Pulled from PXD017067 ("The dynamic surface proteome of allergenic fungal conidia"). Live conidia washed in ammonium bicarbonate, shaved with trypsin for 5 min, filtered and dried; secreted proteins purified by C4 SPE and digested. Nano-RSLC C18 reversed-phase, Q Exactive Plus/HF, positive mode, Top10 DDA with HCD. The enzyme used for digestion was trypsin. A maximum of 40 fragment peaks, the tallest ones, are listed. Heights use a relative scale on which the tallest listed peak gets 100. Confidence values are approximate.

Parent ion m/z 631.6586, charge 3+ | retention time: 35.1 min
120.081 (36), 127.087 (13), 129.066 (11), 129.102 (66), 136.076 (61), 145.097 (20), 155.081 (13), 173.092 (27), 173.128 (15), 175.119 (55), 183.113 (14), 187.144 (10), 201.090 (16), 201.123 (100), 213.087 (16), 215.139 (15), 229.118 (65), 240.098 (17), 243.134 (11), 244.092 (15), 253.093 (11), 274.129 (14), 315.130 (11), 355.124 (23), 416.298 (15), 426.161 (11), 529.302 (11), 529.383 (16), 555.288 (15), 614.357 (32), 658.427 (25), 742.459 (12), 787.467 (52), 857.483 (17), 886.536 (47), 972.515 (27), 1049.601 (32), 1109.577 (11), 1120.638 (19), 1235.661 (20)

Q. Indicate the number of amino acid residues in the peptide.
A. Length: 16 residues.

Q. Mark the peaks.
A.
175.12 → y1 +R
416.30 → y3 +IK
529.38 → y4 +I
658.43 → y5 +E
787.47 → y6 +E
886.54 → y7 +V
1049.60 → y8 +Y
1120.64 → y9 +A
1235.66 → y10 +D
229.12 → b2 +VE
201.12 → a2
145.10 → internal TA-CO
155.08 → internal TA-H2O
173.09 → internal TA
215.14 → internal EI-CO
243.13 → internal EI
244.09 → internal QD
315.13 → internal QDA
136.08 → Imm-Y

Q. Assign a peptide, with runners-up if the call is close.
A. VETAEQDAYVEEIIKR
How sure: confident

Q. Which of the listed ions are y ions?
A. y1, y3, y4, y5, y6, y7, y8, y9 and y10.

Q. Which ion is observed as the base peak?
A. m/z 201.123 represents a2, namely the first 2 residues (VE), charge 1+, minus CO.

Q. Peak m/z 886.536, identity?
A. Peak m/z 886.536 -> y7: the last 7 residues (VEEIIKR), charge 1+.

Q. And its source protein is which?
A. Mannitol-1-phosphate 5-dehydrogenase (Q6UQ76, Alternaria alternata), residues 269 to 284 (other genes whose proteins hold it: 1).